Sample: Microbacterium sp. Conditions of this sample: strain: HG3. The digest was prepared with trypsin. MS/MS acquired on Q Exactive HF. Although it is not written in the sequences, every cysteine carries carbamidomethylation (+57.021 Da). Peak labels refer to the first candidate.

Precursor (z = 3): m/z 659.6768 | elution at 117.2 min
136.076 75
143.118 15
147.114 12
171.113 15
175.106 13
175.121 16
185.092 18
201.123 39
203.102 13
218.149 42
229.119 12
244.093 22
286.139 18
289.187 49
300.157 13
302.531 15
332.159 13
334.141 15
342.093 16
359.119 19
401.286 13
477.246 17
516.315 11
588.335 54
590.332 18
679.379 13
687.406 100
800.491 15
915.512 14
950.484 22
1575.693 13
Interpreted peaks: internal LG-CO = 143.118 | y1 = 147.114 | internal LG = 171.113 | a2 = 175.106 | b2-H2O = 185.092 | y2-NH3 = 201.123 | b2 = 203.102 | y2 = 218.149 | internal DL = 229.119 | internal DQ = 244.093 | internal DLG = 286.139 | y3 = 289.187 | internal ADL = 300.157 | b3-H2O = 332.159 | internal FAD = 334.141 | internal DQD = 359.119 | y6 = 588.335 | y7 = 687.406 | y8 = 800.491 | y9 = 915.512
Best match: TTFADLGIDQDIVDALAAK
Confidence: high, 90%
Competing matches: -
Chemical formula: C87H141N21O31; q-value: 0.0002; Stretches of unproven order: F3-Q10, D14-L16